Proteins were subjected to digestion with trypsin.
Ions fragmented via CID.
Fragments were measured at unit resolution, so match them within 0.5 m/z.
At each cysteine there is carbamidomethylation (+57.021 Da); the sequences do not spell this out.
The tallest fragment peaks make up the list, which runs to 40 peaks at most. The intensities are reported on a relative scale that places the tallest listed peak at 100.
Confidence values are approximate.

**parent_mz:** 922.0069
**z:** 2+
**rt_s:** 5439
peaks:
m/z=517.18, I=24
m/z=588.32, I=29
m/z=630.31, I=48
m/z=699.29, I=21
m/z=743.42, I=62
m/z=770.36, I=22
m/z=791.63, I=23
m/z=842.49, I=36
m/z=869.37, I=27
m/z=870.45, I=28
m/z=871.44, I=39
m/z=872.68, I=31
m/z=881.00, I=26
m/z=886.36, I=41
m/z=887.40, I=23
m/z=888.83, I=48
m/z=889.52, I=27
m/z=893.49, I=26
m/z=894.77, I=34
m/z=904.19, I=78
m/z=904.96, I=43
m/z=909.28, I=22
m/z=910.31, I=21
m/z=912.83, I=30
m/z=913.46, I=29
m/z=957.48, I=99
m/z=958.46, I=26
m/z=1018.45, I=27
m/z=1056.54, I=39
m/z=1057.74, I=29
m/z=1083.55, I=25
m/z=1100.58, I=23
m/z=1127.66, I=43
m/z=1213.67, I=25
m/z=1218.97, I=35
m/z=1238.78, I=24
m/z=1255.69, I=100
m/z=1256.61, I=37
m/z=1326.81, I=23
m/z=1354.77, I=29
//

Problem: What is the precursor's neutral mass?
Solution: 1841.999 Da, calculated as (m/z − 1.00728) × 2.

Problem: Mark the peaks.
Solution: y4 (517.18) | y5 +L (630.31) | y6 +L (743.42) | y7 +V (842.49) | y8 +D (957.48) | y9 +V (1056.54) | y10 +A (1127.66) | y11 +Q (1255.69) | y12 +V (1354.77) | y14++ +LN (791.63) | b5 (588.32) | b8 +QAV (886.36) | b10 +DV (1100.58) | b11 +L (1213.67) | b12 +L (1326.81) | b6-NH3 (699.29) | b7-NH3 (770.36) | b8-NH3 (869.37) | b10-NH3 (1083.55) | precursor-H2O++ (912.83) | b8 iso1 (887.40) | y8 iso1 (958.46) | y11 iso1 (1256.61)

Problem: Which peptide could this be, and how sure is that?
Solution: FNLNVQAVDVLLDNIR [99%]